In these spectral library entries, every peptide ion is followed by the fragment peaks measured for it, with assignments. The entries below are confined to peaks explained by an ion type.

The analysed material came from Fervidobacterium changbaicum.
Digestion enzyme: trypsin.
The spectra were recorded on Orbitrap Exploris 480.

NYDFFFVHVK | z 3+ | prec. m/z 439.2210
120.081 100 Imm-F
129.102 7 y1-H2O
130.086 5 y1-NH3
136.076 32 Imm-Y
147.113 10 y1
209.140 6 int(VH-CO)
235.107 31 int(DF-CO)
237.135 22 int(VH)
246.181 7 y2
250.119 17 a2
263.104 8 int(DF)
267.150 14 int(FF-CO)
278.113 5 b2
295.143 6 int(FF)
315.193 7 y5++
336.203 6 int(VHV)
383.241 21 y3
384.201 9 int(FVH)
388.727 9 y6++
482.308 14 y4
531.271 7 int(FFVH)
629.375 24 y5
776.443 15 y6
923.514 3 y7
How sure: 99%

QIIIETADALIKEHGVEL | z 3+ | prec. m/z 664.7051
129.102 43 int(GV-CO)
132.102 24 y1
157.097 13 int(GV)
199.181 35 int(II-CO)
214.155 100 a2
224.139 25 b2-H2O
227.174 24 int(II)
242.149 26 b2
243.133 65 y2-H2O
337.222 15 b3-H2O
338.211 13 b3-NH3
554.294 18 y5
698.372 25 y13++
762.896 22 y14++
763.399 22 y14++ iso1
793.423 19 y7-H2O
811.423 27 y7
819.433 18 y15++
866.466 19 b8-H2O
924.517 32 y8
937.491 21 b9-H2O
1037.599 16 y9
1108.623 14 y10
1223.666 22 y11
How sure: 99%